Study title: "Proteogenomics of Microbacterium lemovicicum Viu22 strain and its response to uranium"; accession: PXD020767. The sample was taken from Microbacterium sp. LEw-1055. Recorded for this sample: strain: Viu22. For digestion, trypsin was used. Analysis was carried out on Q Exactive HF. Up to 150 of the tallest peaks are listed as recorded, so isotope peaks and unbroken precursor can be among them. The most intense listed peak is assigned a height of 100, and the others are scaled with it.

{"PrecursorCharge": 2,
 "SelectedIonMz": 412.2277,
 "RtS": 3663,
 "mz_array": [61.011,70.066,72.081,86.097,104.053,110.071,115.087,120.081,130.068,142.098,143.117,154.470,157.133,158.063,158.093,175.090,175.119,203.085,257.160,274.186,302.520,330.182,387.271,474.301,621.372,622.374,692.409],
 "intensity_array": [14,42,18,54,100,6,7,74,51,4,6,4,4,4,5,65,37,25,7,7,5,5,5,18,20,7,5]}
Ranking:
#1 MAFSLVR (confident, 99%)
Modified residues: none; Molecular formula: C37H62N10O9S; Calculated monoisotopic mass: 822.4422 Da; Precursor mass error: -1.6 ppm; Intensity explained: 74%
Peaks accounted for: 72.081: imm(V), 86.097: imm(L/I), 104.053: imm(M), 120.081: imm(F), 158.093: y1-NH3, 175.090: a2, 175.119: y1, 203.085: b2, 257.160: y2-NH3, 274.186: y2, 387.271: y3, 474.301: y4, 621.372: y5, 622.374: y5 isotope, 692.409: y6